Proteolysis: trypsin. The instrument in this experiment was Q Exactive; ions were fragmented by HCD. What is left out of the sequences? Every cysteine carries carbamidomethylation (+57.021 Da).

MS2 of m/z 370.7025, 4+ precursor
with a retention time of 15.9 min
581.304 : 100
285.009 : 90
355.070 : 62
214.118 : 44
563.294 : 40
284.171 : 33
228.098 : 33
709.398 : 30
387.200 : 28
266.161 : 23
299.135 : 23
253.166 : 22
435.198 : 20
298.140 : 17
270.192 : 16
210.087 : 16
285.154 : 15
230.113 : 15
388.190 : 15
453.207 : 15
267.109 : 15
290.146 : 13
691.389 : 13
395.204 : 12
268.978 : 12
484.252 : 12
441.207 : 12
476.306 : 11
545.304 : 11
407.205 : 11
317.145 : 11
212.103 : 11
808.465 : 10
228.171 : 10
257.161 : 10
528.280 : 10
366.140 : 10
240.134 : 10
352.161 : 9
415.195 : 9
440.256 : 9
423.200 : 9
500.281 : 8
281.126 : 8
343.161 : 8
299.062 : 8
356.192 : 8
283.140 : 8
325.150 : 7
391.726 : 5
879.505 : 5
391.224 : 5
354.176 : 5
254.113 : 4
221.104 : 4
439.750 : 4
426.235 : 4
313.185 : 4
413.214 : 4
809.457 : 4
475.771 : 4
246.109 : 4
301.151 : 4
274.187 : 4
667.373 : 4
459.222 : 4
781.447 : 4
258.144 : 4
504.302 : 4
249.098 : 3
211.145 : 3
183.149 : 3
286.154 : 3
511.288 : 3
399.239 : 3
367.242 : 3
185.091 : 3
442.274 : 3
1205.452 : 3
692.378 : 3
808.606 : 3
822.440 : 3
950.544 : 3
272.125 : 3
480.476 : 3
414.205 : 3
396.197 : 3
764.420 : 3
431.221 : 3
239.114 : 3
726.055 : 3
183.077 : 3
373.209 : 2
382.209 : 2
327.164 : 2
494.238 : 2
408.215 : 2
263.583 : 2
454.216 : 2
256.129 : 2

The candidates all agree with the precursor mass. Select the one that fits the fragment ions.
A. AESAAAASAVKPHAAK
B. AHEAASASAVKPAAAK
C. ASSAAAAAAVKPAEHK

Candidate C: ASSAAAAAAVKPAEHK.

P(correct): 99%
Ion assignments: y2 = 284.171, y3 = 413.214, y4 = 484.252, y5 = 581.304, y6 = 709.398, y7 = 808.465, y8 = 879.505, y8++ = 440.256, y9 = 950.544, y9++ = 475.771, y10++ = 511.288, b3 = 246.109, b4 = 317.145, b6 = 459.222, y2-H2O = 266.161, y3-H2O = 395.204, y5-H2O = 563.294, y6-H2O = 691.389, y6-NH3 = 692.378, b3-H2O = 228.098, b4-H2O = 299.135, b6-H2O = 441.207, a6 = 431.221, int SAA-H2O = 212.103, int AAA = 214.118, int SAA = 230.113, int AAAA = 285.154, int PAE = 298.140, int SAAA = 301.151, int AAAV = 313.185, int KPAE = 426.235, int PAEH = 435.198